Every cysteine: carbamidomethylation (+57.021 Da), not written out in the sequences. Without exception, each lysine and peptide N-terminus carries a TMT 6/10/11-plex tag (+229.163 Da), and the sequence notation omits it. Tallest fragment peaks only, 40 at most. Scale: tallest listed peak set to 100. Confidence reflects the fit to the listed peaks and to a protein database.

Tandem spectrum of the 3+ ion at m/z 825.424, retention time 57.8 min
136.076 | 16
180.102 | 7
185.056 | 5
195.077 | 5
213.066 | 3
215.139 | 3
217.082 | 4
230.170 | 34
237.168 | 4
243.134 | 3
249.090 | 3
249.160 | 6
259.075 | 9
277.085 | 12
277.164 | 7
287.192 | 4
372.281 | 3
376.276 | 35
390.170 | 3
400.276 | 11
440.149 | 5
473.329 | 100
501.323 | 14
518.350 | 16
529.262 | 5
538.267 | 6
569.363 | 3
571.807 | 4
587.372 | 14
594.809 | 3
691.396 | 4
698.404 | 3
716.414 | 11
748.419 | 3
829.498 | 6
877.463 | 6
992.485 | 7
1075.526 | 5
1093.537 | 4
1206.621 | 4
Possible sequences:
1) GITW(+3.99)GEDTLM(+15.99)EYLENPK | 90%
Modified residues: oxidation to kynurenine on W4 and oxidation on M10; Monoisotopic mass: 2473.2452 Da; Bond coverage: 14 of 16; Protein: Cytochrome c, somatic (Cycs, P62897); Residues: 57-73; Protein's organism: Mus musculus; Measured neutral mass: 2473.250 Da
Interpreted peaks: 136.076 [imm Y]; 215.139 [int. IT]; 217.082 [int. DT]; 230.170 [whole tag]; 237.168 [y(2)++]; 243.134 [int. LE]; 249.090 [int. M(+15.99)E-CO]; 259.075 [int. M(+15.99)E-H2O]; 277.085 [int. M(+15.99)E]; 287.192 [b(1)]; 372.281 [a(2)]; 376.276 [y(1)]; 390.170 [int. LM(+15.99)E]; 400.276 [b(2)]; 440.149 [int. M(+15.99)EY]; 473.329 [y(2)]; 501.323 [b(3)]; 569.363 [y(3)-H2O]; 587.372 [y(3)]; 691.396 [b(4)]; 698.404 [y(4)-H2O]; 716.414 [y(4)]; 748.419 [b(5)]; 829.498 [y(5)]; 877.463 [b(6)]; 992.485 [b(7)]; 1075.526 [b(8)-H2O]; 1093.537 [b(8)]; 1206.621 [b(9)]

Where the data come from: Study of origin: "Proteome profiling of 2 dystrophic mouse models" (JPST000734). The sample was sourced from Mus musculus. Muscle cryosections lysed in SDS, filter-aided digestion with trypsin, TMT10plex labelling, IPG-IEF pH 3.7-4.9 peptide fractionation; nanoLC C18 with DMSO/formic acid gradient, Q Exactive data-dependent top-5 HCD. Sample conditions: strain: C57BL/6 background; material: tibialis anterior muscle; health: mixed: healthy and Duchenne muscular dystrophy models; time: 16 weeks of age; multiplexed genotypes: wild type, mdx, mdx52 (3 mice each); fraction: IEF fraction 19. Peptides were generated by digestion with trypsin. Run on Q Exactive, fragmented with HCD.